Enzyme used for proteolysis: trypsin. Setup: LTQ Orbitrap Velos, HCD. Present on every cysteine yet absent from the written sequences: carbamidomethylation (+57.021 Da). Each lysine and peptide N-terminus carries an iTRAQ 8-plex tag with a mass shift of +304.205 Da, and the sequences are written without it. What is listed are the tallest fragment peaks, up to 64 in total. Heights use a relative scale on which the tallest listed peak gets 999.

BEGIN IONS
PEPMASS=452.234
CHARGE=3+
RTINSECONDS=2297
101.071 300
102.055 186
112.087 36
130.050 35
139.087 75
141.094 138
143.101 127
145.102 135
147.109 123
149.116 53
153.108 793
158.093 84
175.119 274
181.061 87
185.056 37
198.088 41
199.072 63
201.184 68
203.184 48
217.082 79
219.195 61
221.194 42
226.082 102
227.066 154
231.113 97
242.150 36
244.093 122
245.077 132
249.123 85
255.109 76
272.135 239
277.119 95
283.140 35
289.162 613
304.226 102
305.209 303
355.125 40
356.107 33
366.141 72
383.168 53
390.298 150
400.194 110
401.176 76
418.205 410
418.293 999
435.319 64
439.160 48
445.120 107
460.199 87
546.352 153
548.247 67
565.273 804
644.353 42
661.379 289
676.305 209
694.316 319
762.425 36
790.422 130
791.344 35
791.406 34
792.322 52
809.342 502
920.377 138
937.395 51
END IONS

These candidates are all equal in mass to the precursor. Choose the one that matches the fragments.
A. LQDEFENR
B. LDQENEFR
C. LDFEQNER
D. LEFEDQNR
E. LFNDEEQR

A = LQDEFENR.

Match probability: 99%
Peak annotations:
mz,ion
418.293,b1
565.273,y4
289.162,y2
809.342,y6
418.205,y3
694.316,y5
305.209,tag ion
101.071,immonium Q
661.379,b3
175.119,y1
272.135,y2-NH3
676.305,y5-H2O
102.055,immonium E
227.066,int(DE-H2O)
546.352,b2
390.298,a1
920.377,y7-NH3
245.077,int(DE)
790.422,b4
244.093,int(QD)
400.194,y3-H2O
277.119,int(EF)
460.199,y7-H2O^2
249.123,int(EF-CO)
158.093,y1-NH3
217.082,int(DE-CO)
401.176,y3-NH3
548.247,y4-NH3
792.322,y6-NH3
937.395,y7
644.353,b3-NH3
762.425,a4
112.087,immonium R-NH3
283.140,y4^2